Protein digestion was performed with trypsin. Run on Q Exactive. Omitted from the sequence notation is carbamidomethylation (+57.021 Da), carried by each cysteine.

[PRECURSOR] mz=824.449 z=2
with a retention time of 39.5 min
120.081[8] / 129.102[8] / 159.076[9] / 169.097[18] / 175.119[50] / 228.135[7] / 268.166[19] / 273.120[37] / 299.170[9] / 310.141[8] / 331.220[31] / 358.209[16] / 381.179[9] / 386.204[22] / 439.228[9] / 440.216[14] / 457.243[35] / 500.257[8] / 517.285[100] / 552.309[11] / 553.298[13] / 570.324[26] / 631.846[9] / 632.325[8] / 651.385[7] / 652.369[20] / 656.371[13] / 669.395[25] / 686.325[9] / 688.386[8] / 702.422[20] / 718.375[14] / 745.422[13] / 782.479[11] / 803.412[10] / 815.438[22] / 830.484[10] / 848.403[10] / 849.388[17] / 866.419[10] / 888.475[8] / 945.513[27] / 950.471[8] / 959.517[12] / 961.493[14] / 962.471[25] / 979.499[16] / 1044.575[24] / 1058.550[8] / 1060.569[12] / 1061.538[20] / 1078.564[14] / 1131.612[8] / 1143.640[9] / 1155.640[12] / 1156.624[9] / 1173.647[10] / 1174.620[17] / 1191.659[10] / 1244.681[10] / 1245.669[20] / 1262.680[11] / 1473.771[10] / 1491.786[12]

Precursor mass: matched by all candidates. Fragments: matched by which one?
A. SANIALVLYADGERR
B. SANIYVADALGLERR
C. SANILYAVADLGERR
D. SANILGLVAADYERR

A, peptide SANIALVLYADGERR. b and y ions matched: 19 for A, 10 for B, 12 for C and 12 for D.

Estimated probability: 99%
Explained peaks: y(1) (175.119), y(2) (331.220), y(4) (517.285), y(7) (866.419), y(8) (979.499), y(9) (1078.564), y(10) (1191.659), y(11) (1262.680), y(11)^2 (631.846), y(12)^2 (688.386), b(2) (159.076), b(3) (273.120), b(4) (386.204), b(5) (457.243), b(6) (570.324), b(7) (669.395), b(8) (782.479), b(11) (1131.612), b(14) (1473.771), y(4)-NH3 (500.257), y(6)-NH3 (686.325), y(7)-H2O (848.403), y(7)-NH3 (849.388), y(8)-H2O (961.493), y(8)-NH3 (962.471), y(9)-NH3 (1061.538), y(10)-H2O (1173.647), y(10)-NH3 (1174.620), y(11)-H2O (1244.681), y(11)-NH3 (1245.669), b(5)-H2O (439.228), b(5)-NH3 (440.216), b(6)-H2O (552.309), b(6)-NH3 (553.298), b(7)-H2O (651.385), b(7)-NH3 (652.369), a(4) (358.209), parent-H2O^2 (815.438), int. NI (228.135), int. ANI (299.170)